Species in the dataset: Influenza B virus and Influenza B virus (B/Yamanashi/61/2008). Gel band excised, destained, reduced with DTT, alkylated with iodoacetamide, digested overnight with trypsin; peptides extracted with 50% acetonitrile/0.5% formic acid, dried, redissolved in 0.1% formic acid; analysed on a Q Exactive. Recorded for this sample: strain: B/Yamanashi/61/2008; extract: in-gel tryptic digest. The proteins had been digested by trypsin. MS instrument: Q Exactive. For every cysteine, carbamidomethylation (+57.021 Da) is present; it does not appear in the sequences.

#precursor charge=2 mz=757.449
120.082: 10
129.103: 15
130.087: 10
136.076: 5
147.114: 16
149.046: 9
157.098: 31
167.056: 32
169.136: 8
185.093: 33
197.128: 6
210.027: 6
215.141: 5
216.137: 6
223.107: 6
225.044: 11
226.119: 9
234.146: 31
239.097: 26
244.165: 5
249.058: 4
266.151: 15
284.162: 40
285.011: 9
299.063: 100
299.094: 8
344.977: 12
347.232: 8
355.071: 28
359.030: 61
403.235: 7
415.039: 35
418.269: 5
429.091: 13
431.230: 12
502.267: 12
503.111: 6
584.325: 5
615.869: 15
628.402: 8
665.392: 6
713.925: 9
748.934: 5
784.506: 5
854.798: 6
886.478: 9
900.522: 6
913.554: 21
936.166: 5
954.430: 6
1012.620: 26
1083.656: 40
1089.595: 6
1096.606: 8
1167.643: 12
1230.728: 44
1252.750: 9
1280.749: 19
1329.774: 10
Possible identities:
#1 SPVFAVERPIALSK	0.50
#2 SPVFAVERPIAISK	0.50
Precursor neutral mass: 1512.883 Da
Peak identities for the leading candidate:
  147.11 y(1)
  234.15 y(2)
  347.23 y(3)
  418.27 y(4)
  628.40 y(6)
  784.51 y(7)
  913.55 y(8)
  1012.62 y(9)
  1083.66 y(10)
  1230.73 y(11)
  615.87 y(11)++
  1329.77 y(12)
  665.39 y(12)++
  713.93 y(13)++
  185.09 b(2)
  284.16 b(3)
  431.23 b(4)
  502.27 b(5)
  886.48 b(8)
  1096.61 b(10)
  1167.64 b(11)
  584.33 b(11)++
  1280.75 b(12)
  129.10 y(1)-H2O
  130.09 y(1)-NH3
  216.14 y(2)-H2O
  266.15 b(3)-H2O
  157.10 a(2)
  403.24 a(4)
  1252.75 a(12)
  748.93 precursor-NH3++
  169.14 internal-PV-CO
  197.13 internal-PV
  120.08 immonium F